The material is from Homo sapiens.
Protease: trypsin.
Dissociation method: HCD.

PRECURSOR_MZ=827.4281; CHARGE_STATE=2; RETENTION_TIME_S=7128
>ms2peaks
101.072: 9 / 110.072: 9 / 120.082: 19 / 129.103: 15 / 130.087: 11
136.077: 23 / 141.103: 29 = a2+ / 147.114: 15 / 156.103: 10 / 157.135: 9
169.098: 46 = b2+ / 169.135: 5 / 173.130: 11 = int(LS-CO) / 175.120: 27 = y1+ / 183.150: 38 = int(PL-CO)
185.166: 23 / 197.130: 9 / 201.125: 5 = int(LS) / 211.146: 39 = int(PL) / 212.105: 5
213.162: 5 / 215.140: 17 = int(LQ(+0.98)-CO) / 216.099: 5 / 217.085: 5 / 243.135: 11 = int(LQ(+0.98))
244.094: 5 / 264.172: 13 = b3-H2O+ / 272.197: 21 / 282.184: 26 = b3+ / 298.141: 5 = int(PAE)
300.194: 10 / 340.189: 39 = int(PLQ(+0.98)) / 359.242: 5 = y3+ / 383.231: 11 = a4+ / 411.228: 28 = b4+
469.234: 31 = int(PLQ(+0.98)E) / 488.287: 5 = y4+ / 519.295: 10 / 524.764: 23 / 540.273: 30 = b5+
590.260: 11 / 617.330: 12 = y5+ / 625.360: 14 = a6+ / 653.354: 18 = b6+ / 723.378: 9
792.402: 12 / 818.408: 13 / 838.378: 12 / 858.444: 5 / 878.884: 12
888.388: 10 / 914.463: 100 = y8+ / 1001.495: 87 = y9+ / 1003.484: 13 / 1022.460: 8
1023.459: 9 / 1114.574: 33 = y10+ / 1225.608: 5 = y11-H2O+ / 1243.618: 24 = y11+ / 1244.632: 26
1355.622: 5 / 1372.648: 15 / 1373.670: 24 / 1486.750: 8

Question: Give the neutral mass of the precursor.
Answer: Applying (m/z − 1.00728) × 2 yields 1652.842 Da.

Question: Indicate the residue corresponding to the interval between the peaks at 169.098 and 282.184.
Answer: The distance between the peaks is 113.086, which fits the residue mass of leucine or isoleucine (L/I), 113.084.

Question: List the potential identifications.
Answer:
#1 APLQ(+0.98)ELSPAEEEALR - confident, 99%

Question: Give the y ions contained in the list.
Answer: y1, y3, y4, y5, y8, y9, y10 and y11.

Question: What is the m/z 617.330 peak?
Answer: Ion: y5+. m/z: 617.330. Corresponds to the last 5 residues (EEALR), charge 1+.